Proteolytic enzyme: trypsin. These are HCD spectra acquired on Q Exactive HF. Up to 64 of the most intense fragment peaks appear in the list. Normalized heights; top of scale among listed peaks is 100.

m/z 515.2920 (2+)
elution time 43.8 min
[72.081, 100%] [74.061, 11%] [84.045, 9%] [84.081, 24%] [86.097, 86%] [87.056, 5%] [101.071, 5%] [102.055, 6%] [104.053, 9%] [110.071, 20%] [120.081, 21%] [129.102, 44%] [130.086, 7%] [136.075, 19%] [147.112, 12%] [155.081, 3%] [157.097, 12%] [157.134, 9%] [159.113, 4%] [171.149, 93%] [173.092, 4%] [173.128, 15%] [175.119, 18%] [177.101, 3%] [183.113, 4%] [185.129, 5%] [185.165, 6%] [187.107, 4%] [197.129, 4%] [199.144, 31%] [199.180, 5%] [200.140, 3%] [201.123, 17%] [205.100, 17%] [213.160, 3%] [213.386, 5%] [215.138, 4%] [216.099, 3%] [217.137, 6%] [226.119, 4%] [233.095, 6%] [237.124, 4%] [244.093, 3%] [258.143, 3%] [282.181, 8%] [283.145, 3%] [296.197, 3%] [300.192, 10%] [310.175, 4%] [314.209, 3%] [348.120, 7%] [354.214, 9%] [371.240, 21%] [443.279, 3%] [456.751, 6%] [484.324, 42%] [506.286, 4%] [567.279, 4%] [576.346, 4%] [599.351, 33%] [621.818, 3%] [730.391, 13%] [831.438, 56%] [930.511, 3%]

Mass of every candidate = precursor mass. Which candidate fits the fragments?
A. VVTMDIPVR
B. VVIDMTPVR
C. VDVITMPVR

Option A.

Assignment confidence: confident
Matched peaks: 175.119 [y1], 371.240 [y3], 484.324 [y4], 599.351 [y5], 730.391 [y6], 831.438 [y7], 930.511 [y8], 199.144 [b2], 300.192 [b3], 354.214 [y3-NH3], 456.751 [y8-H2O++], 282.181 [b3-H2O], 171.149 [a2], 506.286 [precursor-H2O++], 173.128 [VT-CO internal], 183.113 [VT-H2O internal], 197.129 [PV internal], 201.123 [VT internal], 205.100 [TM-CO internal], 233.095 [TM internal], 348.120 [TMD internal], 72.081 [V immonium], 74.061 [T immonium], 86.097 [L/I immonium], 104.053 [M immonium]